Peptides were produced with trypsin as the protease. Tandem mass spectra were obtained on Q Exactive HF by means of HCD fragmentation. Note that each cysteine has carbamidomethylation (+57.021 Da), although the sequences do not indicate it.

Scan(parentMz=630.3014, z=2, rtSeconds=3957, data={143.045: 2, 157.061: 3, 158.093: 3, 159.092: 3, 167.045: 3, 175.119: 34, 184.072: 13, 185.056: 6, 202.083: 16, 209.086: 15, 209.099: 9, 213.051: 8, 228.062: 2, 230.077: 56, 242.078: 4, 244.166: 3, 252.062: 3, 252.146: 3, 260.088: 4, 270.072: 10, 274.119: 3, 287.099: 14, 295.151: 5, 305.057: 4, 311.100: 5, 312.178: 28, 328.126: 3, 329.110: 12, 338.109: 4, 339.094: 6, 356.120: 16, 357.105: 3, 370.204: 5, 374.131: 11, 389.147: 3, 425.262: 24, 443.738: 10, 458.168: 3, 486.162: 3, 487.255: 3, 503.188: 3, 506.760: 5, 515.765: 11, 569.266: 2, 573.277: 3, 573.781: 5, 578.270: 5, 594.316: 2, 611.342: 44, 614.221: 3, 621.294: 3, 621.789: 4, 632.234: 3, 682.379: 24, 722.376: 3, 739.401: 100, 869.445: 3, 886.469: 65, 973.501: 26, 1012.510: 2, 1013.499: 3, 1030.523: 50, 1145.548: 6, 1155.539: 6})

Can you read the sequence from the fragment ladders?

Precursor at m/z 630.3014 and 2+, hence neutral mass 1258.588 Da.

The y ions, taken from the C-terminus, build up from water plus a proton (19.018):
y1 175.119: +156.101 = R
y2 312.178: +137.059 = H
y3 425.262: +113.084 = L/I
y4 611.342: +186.080 = W
y5 682.379: +71.037 = A
y6 739.401: +57.022 = G
y7 886.469: +147.068 = F
y8 973.501: +87.032 = S
y9 1030.523: +57.022 = G
y10 1145.548: +115.025 = D
Last y -> MH+ (whole peptide): 114.05 = N

The b ions, taken from the N-terminus, build up from a proton (1.007):
b2 230.077: +229.070 = a gap that may be D + N (this step gives no order)
b3 287.099: +57.022 = G
b4 374.131: +87.032 = S

The peptide that matches is NDGSFGAWLHR, with a calculated mass of 1258.584 Da. The steps do not tell L from I, so the letters chosen there are not shown by the ladders.

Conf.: 0.99
Ions assigned:
175.12	y1 +R
312.18	y2 +H
425.26	y3 +L
611.34	y4 +W
682.38	y5 +A
739.40	y6 +G
370.20	y6++
886.47	y7 +F
443.74	y7++
973.50	y8 +S
487.26	y8++
1030.52	y9 +G
515.77	y9++
1145.55	y10 +D
573.28	y10++
230.08	b2 +ND
287.10	b3 +G
374.13	b4 +S
158.09	y1-NH3
295.15	y2-NH3
594.32	y4-NH3
722.38	y6-NH3
869.45	y7-NH3
1012.51	y9-H2O
1013.50	y9-NH3
506.76	y9-H2O++
213.05	b2-NH3
270.07	b3-NH3
356.12	b4-H2O
357.11	b4-NH3
503.19	b5-H2O
632.23	b7-NH3
202.08	a2
621.29	p-H2O++
621.79	p-NH3++
242.08	int. DGS-H2O
260.09	int. DGS
159.09	W immonium
573.78	y10++ M+1